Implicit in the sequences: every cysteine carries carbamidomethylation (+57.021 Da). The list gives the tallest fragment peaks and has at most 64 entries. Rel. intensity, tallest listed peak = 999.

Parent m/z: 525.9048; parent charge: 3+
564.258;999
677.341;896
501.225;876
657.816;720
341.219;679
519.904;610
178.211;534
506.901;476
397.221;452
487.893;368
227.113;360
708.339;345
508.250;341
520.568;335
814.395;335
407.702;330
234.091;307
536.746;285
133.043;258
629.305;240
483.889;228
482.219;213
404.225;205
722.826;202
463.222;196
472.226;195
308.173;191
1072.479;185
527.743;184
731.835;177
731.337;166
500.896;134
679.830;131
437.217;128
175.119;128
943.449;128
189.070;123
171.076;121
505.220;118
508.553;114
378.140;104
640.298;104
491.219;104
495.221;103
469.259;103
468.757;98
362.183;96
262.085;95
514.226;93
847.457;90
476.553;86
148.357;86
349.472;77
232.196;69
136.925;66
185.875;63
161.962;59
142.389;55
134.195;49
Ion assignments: 133.043 -> a_1, 175.119 -> y_1, 234.091 -> a_2, 262.085 -> b_2, 404.225 -> y_3, 407.702 -> y_6(2+), 463.222 -> y_7-H2O(2+), 472.226 -> y_7(2+), 519.904 -> p-H2O(3+), 527.743 -> y_8-H2O(2+), 536.746 -> y_8(2+), 564.258 -> y_4, 657.816 -> y_9(2+), 677.341 -> y_5, 708.339 -> y_10(2+), 814.395 -> y_6, 943.449 -> y_7, 1072.479 -> y_8
Peptide: CTK(gg)EEHLCTQR
Match confidence: 0.99
Theoretical neutral mass: 1574.6930 Da; Precursor error: -0.2 ppm; Cleavages seen: 9 of 10; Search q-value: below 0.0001; Protein: Isoform 2 of Tropomyosin alpha-3 chain (TPM3, P06753-2); Protein's organism: Homo sapiens; Observed mass: 1574.693 Da; Order not fixed by the main ion series: T9-Q10

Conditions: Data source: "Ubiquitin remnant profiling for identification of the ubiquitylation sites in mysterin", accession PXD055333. The biological source of the sample is Homo sapiens. Sample details: strain: HEK293T; material: cells; genotype: mysterin wild type overexpression; extract: K-ε-GG ubiquitin remnant peptide enrichment. Proteins were cut into peptides with trypsin. Measured on Orbitrap Fusion Lumos (HCD).